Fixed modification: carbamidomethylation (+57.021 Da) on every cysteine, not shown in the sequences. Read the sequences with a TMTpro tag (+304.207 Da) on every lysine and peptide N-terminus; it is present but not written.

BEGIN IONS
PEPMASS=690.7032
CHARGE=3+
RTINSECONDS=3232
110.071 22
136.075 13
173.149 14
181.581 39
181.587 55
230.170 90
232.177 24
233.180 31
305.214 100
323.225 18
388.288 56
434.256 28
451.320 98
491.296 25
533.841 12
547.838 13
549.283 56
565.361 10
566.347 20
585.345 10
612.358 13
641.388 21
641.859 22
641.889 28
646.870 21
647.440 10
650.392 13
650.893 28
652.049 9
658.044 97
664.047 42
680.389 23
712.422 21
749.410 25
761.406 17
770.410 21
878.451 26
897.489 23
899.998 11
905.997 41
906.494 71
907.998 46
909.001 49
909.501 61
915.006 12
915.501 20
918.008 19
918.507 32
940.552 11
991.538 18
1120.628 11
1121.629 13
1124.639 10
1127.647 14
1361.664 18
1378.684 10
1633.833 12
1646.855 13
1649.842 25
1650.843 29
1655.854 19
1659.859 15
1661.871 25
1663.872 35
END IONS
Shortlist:
#1 EDKLES(ph)NDK (almost certain)
Bonds covered: 8 of 8
Protein: Uncharacterized protein (PF3D7_1034500, Q8IJ65)
Protein positions: 600-608
Organism: Plasmodium falciparum
Measured neutral mass: 2069.088 Da
Fragment matches:
y(1): 451.320
y(2): 566.347
y(3): 680.389
y(7) 2+: 761.406
b(1): 434.256
b(2): 549.283
b(3) 2+: 491.296
b(4) 2+: 547.838
b(5) 2+: 612.358
y(4)-H3PO4: 749.410
y(5)-H3PO4: 878.451
y(6)-H3PO4: 991.538
y(7)-H3PO4 2+: 712.422
b(6)-H3PO4 2+: 646.870
prec-H3PO4 3+: 658.044
intact tag: 305.214

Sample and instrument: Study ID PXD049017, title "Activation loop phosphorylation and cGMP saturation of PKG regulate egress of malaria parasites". Species sampled: Plasmodium falciparum 3D7. Conditions of this sample: strain: 3D7; material: schizonts; treatment: compound 2 for 2 h then washout for 15 min; extract: phosphopeptides (SMOAC TiO2 and Fe-NTA), high pH reversed-phase fraction; tmt mix: PKG-GFP control, pkg T695A and pkg T695E lines (rapamycin treated), 3 biological x 2 technical replicates; fraction: 4. Cleavage enzyme: trypsin. Instrument: Orbitrap Eclipse, HCD.